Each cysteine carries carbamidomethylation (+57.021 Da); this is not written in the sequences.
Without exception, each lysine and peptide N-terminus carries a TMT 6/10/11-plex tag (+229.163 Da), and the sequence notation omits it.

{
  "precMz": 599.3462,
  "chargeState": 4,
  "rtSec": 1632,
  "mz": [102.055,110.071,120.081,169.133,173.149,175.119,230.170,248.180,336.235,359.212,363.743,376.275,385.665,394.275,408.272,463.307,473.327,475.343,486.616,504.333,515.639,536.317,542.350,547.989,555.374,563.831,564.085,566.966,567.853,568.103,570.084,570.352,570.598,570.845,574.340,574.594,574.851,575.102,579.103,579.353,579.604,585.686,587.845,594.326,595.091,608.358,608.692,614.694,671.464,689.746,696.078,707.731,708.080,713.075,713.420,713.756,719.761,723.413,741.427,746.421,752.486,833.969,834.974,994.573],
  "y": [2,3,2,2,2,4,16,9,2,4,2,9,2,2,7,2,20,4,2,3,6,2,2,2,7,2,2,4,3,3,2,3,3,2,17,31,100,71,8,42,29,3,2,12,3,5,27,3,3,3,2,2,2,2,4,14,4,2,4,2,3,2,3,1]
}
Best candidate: EVKPCDKPIS(+79.97)PK [0.99]
Modified residues: phosphorylation on S10; Formula: C93[13C]16H185N20[15N]4O30PS; Error: -0.3 ppm; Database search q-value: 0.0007; Protein: Rho guanine nucleotide exchange factor 6 isoform X1 (arhgef6, A0AB32T5Z9); Residues: 214-225; Species: Danio rerio; Observed mass: 2393.356 Da; Residues the ladder does not order: V2-K3, P4-D6
Explained peaks: precursor-98(4+) at 574.851; precursor-98(4+) iso1 at 575.102; y(2) at 473.327; tag ion at 230.170; b(6)(2+) at 594.326; y(1) at 376.275; y(6)-98(2+) at 555.374; b(3)(2+) at 408.272; b(7)(3+) at 515.639; b(1) at 359.212; y(9)-98(2+) at 741.427; precursor-17(4+) at 595.091; b(9)(3+) at 585.686; y(5)-98 at 752.486; y(3)-98 at 542.350; imm E at 102.055; b(8)(3+) at 547.989

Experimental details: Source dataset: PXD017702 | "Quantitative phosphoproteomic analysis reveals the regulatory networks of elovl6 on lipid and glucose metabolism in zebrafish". The biological source of the sample is Danio rerio. The sample: material: liver; extract: IMAC phosphopeptide enrichment; tmt mix: wild type and elovl6 knockout livers. Digested with trypsin. The instrument in this experiment was Q Exactive Plus; ions were fragmented by HCD.